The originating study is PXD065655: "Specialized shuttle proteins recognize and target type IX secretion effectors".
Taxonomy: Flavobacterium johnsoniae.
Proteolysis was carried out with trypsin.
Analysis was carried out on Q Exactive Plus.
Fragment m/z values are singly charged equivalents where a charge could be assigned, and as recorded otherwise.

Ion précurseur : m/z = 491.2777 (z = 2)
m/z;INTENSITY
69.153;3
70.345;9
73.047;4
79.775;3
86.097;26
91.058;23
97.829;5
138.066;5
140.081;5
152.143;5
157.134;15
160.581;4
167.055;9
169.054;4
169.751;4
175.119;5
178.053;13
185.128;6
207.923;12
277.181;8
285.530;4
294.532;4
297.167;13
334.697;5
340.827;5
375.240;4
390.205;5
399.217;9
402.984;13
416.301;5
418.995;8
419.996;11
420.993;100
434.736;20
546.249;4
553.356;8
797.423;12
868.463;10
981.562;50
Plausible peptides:
#1 LAEDHKIR (confidence 99%)
Calculated monoisotopic mass: 980.5403 Da; Precursor mass error: +0.5 ppm; Share of listed intensity explained: 29%; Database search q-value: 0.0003; Taxon: Flavobacterium johnsoniae; Order not fixed by the main ion series: K6-I7
Assignments: immonium L/I = 86.10; y7++ = 434.74; a2 = 157.13; y6 = 797.42; y7 = 868.46; y6++ = 399.22; y4 = 553.36; y4++ = 277.18; b2 = 185.13; y5++ = 334.70; y6-H2O++ = 390.21; y3 = 416.30; y1 = 175.12